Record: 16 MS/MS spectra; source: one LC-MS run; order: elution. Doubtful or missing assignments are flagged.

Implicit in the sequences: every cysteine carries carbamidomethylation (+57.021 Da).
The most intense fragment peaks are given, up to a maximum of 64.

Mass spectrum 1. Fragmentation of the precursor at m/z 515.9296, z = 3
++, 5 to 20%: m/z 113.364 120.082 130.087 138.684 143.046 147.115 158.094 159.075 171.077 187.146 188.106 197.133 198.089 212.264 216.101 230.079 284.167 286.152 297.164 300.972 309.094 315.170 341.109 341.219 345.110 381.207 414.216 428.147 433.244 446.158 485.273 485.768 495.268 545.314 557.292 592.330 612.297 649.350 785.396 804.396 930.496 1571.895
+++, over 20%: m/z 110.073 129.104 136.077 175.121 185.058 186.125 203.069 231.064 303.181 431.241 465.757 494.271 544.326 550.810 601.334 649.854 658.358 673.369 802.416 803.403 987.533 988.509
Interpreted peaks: 175.12 y1+ +R, 303.18 y2+ +Q, 431.24 y3+ +Q, 544.33 y4+ +I, 673.37 y5+ +E, 802.42 y6+ +E, 930.50 y7+ +K, 465.76 y7++, 987.53 y8+ +G, 494.27 y8++, 550.81 y9++ +I, 601.33 y10++ +T, 658.36 y11++ +N, 231.06 b2+ +DD, 345.11 b3+ +N, 446.16 b4+ +T, 158.09 y1-NH3+, 286.15 y2-NH3+, 414.22 y3-NH3+, 785.40 y6-NH3+, 485.27 y8-H2O++, 592.33 y10-H2O++, 649.35 y11-H2O++, 649.85 y11-NH3++, 428.15 b4-H2O+, 203.07 a2+, 186.13 int. GK, 188.11 int. NT-CO, 198.09 int. NT-H2O, 216.10 int. NT, 230.08 int. DN, 315.17 int. GKE
Best candidate: DDNTIGKEEIQQR - confident, 99%

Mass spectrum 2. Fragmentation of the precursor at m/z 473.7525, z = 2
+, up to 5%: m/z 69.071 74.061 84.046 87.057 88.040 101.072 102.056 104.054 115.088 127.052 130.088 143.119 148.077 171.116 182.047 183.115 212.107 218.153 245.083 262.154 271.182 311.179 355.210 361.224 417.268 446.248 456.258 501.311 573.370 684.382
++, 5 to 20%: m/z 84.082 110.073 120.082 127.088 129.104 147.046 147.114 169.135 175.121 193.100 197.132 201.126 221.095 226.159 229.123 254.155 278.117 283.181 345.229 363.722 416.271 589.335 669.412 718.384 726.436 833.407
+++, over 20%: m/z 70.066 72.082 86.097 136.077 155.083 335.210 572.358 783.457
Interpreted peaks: 175.12 y1+ +R, 262.15 y2+ +S, 361.22 y3+ +V, 589.34 y5+ +DI, 718.38 y6+ +E, 833.41 y7+ +D, 229.12 b2+ +ID, 201.13 a2+, 72.08 imm. V, 84.05 imm. E-H2O, 86.10 imm. L/I, 88.04 imm. D, 102.06 imm. E
Best candidate: IDEDIVSR - probable, 85%

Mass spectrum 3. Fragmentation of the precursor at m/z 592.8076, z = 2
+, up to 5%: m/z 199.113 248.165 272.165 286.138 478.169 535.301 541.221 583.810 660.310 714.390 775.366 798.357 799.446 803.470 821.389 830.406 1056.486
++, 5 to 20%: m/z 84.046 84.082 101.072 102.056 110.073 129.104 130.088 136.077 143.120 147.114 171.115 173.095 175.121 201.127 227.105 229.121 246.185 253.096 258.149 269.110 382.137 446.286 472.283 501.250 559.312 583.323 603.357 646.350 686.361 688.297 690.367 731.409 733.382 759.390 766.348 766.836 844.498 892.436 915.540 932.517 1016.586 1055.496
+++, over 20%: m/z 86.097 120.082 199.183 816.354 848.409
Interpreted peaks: 175.12 y1+ +R, 603.36 y5+, 803.47 y7+ +LS, 932.52 y8+ +E, 535.30 y9++ +H, 253.10 b2+ +DH, 382.14 b3+ +E, 583.81 parent-H2O++, 84.05 imm. E-H2O, 86.10 imm. L/I, 102.06 imm. E, 110.07 imm. H
Best candidate: DHELSLSEVR - likely, 65%

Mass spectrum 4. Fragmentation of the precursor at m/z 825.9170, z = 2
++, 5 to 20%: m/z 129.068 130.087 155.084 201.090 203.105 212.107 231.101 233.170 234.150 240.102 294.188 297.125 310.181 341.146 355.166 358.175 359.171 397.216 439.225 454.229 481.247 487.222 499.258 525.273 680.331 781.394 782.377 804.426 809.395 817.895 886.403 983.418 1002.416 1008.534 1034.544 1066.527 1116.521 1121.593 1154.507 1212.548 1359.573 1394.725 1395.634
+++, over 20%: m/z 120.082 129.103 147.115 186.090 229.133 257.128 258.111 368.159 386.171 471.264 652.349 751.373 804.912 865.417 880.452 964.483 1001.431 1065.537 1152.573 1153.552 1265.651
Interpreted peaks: 147.12 y1+ +K, 234.15 y2+ +S, 397.22 y3+ +Y, 525.27 y4+ +Q, 751.37 y6+ +PE, 865.42 y7+ +N, 964.48 y8+ +V, 1065.54 y9+ +T, 1152.57 y10+ +S, 1265.65 y11+ +I, 129.07 b2+ +GA, 186.09 b3+ +G, 257.13 b4+ +A, 386.17 b5+ +E, 499.26 b6+ +I, 129.10 y1-H2O+, 130.09 y1-NH3+, 368.16 b5-H2O+, 481.25 b6-H2O+, 229.13 a4+, 358.18 a5+, 471.26 a6+, 240.10 int. GAE-H2O, 258.11 int. GAE, 355.17 int. PEQ
Best candidate: GAGAEISTVNPEQYSK - confident, 99%

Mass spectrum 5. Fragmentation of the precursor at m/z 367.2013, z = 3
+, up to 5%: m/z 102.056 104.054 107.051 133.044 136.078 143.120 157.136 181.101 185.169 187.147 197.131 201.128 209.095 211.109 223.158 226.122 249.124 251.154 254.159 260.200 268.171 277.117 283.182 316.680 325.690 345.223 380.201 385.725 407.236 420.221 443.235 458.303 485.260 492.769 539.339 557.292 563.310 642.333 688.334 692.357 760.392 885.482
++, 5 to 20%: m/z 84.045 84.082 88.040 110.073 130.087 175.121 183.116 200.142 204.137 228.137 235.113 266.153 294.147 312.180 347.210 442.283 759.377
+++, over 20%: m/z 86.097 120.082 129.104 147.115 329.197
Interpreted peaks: 147.12 y1+ +K, 260.20 y2+ +L, 557.29 y4+ +CH, 688.33 y5+ +M, 759.38 y6+ +A, 228.14 b2+ +LN, 129.10 y1-H2O+, 130.09 y1-NH3+, 211.11 b2-NH3+, 200.14 a2+, 84.08 imm. K-NH3, 86.10 imm. L/I, 104.05 imm. M, 110.07 imm. H, 133.04 imm. C(cam)
Best candidate: LNLAMCHLK - confident, 99%

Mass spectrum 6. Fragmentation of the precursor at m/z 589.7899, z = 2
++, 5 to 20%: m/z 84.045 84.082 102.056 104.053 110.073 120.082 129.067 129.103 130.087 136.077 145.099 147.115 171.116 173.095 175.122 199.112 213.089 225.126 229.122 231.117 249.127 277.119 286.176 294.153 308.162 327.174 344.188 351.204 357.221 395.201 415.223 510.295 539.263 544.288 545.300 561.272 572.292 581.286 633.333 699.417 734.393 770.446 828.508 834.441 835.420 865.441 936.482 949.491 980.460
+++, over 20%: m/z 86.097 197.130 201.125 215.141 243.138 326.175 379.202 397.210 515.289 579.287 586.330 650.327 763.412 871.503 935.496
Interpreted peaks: 147.12 y1+ +K, 633.33 y5+, 734.39 y6+ +T, 865.44 y7+ +M, 980.46 y8+ +D, 539.26 y9++ +P, 199.11 b2+ +TP, 129.10 y1-H2O+, 130.09 y1-NH3+, 171.12 a2+, 84.05 imm. Q-NH3, 84.08 imm. K-NH3, 86.10 imm. L/I, 104.05 imm. M
Best candidate: TPDMTLQNMK - probable, 90%

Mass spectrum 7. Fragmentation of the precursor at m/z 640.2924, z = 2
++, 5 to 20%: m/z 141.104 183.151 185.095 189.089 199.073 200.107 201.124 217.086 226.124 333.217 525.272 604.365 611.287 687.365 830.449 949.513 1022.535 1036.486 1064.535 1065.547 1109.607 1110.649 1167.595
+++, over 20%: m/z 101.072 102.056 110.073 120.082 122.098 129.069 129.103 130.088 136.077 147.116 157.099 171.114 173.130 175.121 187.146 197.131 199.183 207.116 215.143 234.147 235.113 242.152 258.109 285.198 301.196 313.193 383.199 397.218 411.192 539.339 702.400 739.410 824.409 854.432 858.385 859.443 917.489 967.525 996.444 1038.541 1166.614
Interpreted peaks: 234.15 y2+ +SK, 333.22 y3+ +V, 217.09 b2+ +ES, 129.10 y1-H2O+, 130.09 y1-NH3+, 687.37 y5-H2O+, 199.07 b2-H2O+, 102.06 a1+, 189.09 a2+
Best candidate: ESENDWWVSK - possible, 40%

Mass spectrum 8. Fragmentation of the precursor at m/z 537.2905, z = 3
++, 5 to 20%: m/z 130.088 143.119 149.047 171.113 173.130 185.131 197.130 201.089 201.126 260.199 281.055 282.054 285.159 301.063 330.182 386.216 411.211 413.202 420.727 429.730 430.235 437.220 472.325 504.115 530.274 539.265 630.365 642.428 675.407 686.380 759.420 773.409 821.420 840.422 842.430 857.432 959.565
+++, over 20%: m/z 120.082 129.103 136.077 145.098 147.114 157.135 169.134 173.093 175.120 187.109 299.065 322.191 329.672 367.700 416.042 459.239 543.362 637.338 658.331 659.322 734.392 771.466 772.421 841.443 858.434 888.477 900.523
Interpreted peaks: 175.12 y1+ +R, 322.19 y2+ +F, 437.22 y3+ +D, 637.34 y5+ +VT, 734.39 y6+ +P, 367.70 y6++, 821.42 y7+ +S, 459.24 b4-NH3+, 530.27 b5-NH3+, 659.32 b6-NH3+, 329.67 b6-H2O++, 386.22 b7-H2O++, 429.73 b8-H2O++, 120.08 imm. F
Best candidate: QPIHAELSPVTDFR - probable, 90%

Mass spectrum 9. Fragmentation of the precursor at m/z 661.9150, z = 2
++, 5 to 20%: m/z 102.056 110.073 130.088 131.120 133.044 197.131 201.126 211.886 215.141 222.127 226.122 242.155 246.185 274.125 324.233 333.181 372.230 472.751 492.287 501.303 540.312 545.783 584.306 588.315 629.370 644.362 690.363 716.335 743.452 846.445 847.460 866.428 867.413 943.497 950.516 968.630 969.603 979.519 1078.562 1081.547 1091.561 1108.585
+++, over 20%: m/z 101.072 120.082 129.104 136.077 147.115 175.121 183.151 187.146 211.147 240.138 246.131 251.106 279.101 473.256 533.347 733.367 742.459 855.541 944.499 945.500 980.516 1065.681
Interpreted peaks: 147.12 y1+ +K, 501.30 y5+, 629.37 y6+ +Q, 742.46 y7+ +L, 855.54 y8+ +I, 968.63 y9+ +L, 1065.68 y10+ +P, 533.35 y10++, 129.10 y1-H2O+, 130.09 y1-NH3+, 240.14 b2-H2O+, 102.06 a1+, 324.23 int. PLI, 101.07 imm. Q
Best candidate: EKPLILQSLGPK - confident, 99%

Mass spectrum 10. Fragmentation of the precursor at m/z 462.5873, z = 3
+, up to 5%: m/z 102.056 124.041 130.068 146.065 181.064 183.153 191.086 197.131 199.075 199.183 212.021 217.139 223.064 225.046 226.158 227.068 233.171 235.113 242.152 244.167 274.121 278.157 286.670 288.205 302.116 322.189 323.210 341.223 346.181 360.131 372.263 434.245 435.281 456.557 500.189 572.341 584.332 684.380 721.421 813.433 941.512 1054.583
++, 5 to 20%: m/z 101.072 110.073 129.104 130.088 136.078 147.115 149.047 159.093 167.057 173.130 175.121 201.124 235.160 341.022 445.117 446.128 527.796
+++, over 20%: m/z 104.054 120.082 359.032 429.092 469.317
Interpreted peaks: 147.12 y1+ +K, 278.16 y2+ +M, 434.25 y4+ +GV, 684.38 y6+ +HI, 813.43 y7+ +E, 941.51 y8+ +Q, 1054.58 y9+ +L, 527.80 y9++, 584.33 y10++ +I, 129.10 y1-H2O+, 130.09 y1-NH3+, 191.09 a2+, 101.07 imm. Q, 102.06 imm. E, 104.05 imm. M, 110.07 imm. H
Best candidate: MSILQEHIGVMK - probable, 85%

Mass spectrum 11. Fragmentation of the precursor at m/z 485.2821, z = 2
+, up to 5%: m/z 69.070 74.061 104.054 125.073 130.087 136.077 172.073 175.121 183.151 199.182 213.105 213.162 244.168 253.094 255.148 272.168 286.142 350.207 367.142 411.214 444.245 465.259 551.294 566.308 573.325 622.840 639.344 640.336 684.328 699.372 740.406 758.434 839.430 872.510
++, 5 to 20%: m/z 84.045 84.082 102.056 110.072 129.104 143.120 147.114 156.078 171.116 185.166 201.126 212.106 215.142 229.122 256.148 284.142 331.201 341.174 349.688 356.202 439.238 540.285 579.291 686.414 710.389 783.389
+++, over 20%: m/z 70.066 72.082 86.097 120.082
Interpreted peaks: 147.11 y1+ +K, 331.20 y3+ +PS, 573.33 y5+ +LE, 686.41 y6+ +I, 284.14 b2+ +PW, 129.10 y1-H2O+, 130.09 y1-NH3+, 256.15 a2+, 70.07 imm. P, 84.05 imm. E-H2O, 84.08 imm. K-NH3, 86.10 imm. L/I, 102.06 imm. E
Best candidate: PWILEPSK - unlikely, 30%

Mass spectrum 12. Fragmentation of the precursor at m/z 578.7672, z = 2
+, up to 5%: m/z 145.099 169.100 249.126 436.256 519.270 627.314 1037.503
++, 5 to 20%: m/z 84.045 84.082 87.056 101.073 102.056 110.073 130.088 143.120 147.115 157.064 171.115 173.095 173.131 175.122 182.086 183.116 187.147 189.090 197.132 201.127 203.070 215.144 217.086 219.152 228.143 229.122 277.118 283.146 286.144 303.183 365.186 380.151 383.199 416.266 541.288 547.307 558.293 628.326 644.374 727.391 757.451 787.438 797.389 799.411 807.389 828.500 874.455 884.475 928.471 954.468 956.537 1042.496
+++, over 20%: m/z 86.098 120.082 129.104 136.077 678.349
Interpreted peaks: 175.12 y1+ +R, 303.18 y2+ +Q, 416.27 y3+ +L, 547.31 y4+ +M, 678.35 y5+ +M, 807.39 y6+ +E, 954.47 y7+ +F, 203.07 b2+ +SD, 84.05 imm. E-H2O, 86.10 imm. L/I, 101.07 imm. Q, 102.06 imm. E, 120.08 imm. F
Best candidate: SDFEMMLQR - confident, 99%

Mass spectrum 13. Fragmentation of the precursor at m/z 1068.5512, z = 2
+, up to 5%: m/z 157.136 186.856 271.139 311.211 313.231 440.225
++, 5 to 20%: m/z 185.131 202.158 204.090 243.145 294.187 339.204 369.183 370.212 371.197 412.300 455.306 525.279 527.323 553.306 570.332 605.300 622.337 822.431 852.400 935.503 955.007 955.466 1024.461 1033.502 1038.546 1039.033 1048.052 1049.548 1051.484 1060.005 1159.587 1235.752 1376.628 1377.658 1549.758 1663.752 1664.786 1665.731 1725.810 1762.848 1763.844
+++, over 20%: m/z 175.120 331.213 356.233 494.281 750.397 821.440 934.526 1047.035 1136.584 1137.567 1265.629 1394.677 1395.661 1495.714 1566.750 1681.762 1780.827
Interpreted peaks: 175.12 y1+ +R, 331.21 y3+ +GV, 494.28 y4+ +Y, 622.34 y5+ +Q, 750.40 y6+ +Q, 821.44 y7+ +A, 934.53 y8+ +L, 1049.55 y9+ +D, 525.28 y9++, 1136.58 y10+ +S, 1265.63 y11+ +E, 1394.68 y12+ +E, 1495.71 y13+ +T, 1566.75 y14+ +A, 1681.76 y15+ +D, 1780.83 y16+ +V, 185.13 b2+ +LA, 356.23 b3+ +K[+43.0058], 455.31 b4+ +V, 570.33 b5+ +D, 605.30 y5-NH3+, 1377.66 y12-NH3+, 1549.76 y14-NH3+, 1663.75 y15-H2O+, 1664.79 y15-NH3+, 1762.85 y16-H2O+, 1763.84 y16-NH3+, 339.20 b3-NH3+, 553.31 b5-NH3+, 157.14 a2+
Best candidate: LAK[+43.0058]VDATEESDLAQQYGVR - probable, 90%

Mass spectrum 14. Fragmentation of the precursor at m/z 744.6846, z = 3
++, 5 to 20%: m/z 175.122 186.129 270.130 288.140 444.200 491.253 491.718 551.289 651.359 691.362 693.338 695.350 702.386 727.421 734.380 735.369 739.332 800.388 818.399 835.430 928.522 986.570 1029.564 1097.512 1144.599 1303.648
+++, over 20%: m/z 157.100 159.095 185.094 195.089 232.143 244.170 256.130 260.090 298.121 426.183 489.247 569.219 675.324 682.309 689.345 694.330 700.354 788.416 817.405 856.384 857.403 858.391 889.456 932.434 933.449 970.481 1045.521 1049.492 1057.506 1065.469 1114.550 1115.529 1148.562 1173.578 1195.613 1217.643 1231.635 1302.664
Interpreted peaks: 175.12 y1+ +R, 232.14 y2+ +G, 489.25 y4+ +QE, 675.32 y5+ +W, 788.42 y6+ +L, 889.46 y7+ +T, 1049.49 y8+ +C, 1148.56 y9+ +V, 569.22 b5+, 682.31 b6+ +I, 739.33 b7+ +G, 491.72 b9++ +NE, 1065.47 b10-H2O+, 159.10 imm. W
Best candidate: HCEAAIGNETVCTLWQEGR selected as M+1 - likely, 65%; alternatively HCEAALGNETVCTLWQEGR selected as M+1 - unlikely, 35%

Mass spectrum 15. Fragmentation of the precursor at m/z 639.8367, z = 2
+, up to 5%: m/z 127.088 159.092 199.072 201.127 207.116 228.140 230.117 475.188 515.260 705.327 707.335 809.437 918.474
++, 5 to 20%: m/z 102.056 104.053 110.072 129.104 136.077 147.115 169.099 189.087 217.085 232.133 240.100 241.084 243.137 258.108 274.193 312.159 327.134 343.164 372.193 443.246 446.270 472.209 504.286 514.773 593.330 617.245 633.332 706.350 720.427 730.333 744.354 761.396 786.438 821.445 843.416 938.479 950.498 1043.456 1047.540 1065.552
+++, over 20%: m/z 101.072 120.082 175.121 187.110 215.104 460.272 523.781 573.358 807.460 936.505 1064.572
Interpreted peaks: 175.12 y1+ +R, 274.19 y2+ +V, 460.27 y3+ +W, 573.36 y4+ +I, 720.43 y5+ +F, 807.46 y6+ +S, 936.51 y7+ +E, 1064.57 y8+ +Q, 215.10 b2+ +DV, 343.16 b3+ +Q, 472.21 b4+ +E, 443.25 y3-NH3+, 1047.54 y8-NH3+, 523.78 y8-H2O++, 187.11 a2+, 189.09 int. ES-CO, 199.07 int. ES-H2O, 217.09 int. ES, 101.07 imm. Q, 102.06 imm. E, 120.08 imm. F, 159.09 imm. W
Best candidate: DVQESFIWVR - confident, 99%

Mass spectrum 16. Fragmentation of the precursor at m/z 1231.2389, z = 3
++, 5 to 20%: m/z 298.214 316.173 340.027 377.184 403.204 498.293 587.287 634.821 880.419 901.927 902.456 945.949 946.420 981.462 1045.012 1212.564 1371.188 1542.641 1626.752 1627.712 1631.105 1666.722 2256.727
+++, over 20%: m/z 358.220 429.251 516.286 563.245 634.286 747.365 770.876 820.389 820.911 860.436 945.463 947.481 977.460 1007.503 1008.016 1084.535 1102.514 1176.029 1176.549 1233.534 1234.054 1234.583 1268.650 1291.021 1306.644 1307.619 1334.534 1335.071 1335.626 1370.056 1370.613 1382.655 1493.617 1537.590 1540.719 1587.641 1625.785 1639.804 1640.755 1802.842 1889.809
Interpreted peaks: 377.18 y3+ +SDR, 563.25 y5+ +GE, 634.29 y6+ +A, 747.37 y7+ +L, 860.44 y8+ +L, 947.48 y9+ +S, 1084.54 y10+ +H, 634.82 y12++ +PS, 1382.66 y13+ +N, 1540.72 y15+ +GT, 770.88 y15++, 1639.80 y16+ +V, 1802.84 y17+ +Y, 901.93 y17++, 945.46 y18++ +S, 1045.01 y20++ +QA, 1102.51 y21++ +D, 1176.03 y22++ +F, 1493.62 y28++, 1666.72 y32++, 358.22 b3+ +MLL, 429.25 b4+ +A, 516.29 b5+ +S, 298.21 int. LLA
Best candidate: MLLASTSSCASDDFDQASYVGTNPSHSLLAGESDR selected as M+2 - probable, 95%

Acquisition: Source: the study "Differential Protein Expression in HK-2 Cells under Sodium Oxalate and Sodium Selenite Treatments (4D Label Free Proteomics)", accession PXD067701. The sample is from Homo sapiens. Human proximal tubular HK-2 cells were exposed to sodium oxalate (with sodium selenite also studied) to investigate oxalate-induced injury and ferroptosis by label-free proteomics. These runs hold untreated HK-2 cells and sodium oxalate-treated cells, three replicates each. Sample conditions: strain: HK-2; material: cells. The proteins underwent trypsin digestion. The fragmentation method was HCD, and the measurements were made on Q Exactive.